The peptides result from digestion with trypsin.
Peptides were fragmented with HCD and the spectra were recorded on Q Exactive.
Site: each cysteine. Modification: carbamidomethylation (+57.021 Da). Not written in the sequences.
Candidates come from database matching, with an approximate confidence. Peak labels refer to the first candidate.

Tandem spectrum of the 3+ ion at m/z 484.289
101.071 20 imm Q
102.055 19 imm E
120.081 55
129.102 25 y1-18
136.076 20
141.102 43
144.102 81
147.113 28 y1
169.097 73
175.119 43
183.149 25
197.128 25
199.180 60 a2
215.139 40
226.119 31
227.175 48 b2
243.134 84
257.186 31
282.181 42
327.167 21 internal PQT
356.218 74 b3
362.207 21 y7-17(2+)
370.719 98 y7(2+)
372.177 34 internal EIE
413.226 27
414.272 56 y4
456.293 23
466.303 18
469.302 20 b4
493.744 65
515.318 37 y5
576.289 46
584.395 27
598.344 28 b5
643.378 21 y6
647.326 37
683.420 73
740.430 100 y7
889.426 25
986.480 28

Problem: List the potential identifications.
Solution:
  ILEIEIPQTPAVK	99%

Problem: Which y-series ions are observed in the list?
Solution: y1, y4, y5, y6 and y7.

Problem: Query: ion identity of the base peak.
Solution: At m/z 740.430: y7, corresponding to the last 7 residues (PQTPAVK), charge 1+.

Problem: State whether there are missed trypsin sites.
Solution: There are none.